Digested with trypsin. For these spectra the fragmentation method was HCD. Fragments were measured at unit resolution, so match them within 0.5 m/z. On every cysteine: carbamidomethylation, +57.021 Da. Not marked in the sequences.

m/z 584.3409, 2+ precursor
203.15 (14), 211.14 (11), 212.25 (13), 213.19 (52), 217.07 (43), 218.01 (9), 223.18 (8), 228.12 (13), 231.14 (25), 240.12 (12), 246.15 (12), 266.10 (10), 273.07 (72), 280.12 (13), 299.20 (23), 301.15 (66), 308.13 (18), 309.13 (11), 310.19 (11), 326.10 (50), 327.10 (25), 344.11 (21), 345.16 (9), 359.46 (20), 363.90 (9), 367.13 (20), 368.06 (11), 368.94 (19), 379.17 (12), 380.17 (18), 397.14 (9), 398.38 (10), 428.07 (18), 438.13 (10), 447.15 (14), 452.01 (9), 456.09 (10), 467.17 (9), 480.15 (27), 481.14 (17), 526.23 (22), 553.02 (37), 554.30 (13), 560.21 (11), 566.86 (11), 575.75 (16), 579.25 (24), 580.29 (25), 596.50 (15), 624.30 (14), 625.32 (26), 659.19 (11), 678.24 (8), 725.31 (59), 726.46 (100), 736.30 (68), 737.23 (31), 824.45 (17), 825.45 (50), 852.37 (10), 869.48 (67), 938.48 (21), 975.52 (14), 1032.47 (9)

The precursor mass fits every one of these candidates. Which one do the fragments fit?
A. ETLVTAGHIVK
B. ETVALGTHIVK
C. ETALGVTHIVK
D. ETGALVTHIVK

The answer is A, ETLVTAGHIVK. The counts of b and y ions that match are 8 for A, 4 for B, 4 for C and 4 for D.

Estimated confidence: 99%
Marked peaks: [(203.15, "a(2)"), (228.12, "y(2)-H2O"), (231.14, "b(2)"), (246.15, "y(2)"), (326.10, "b(3)-H2O"), (344.11, "b(3)"), (526.23, "b(5)-H2O"), (553.02, "y(5)"), (624.30, "y(6)"), (725.31, "y(7)"), (824.45, "y(8)")]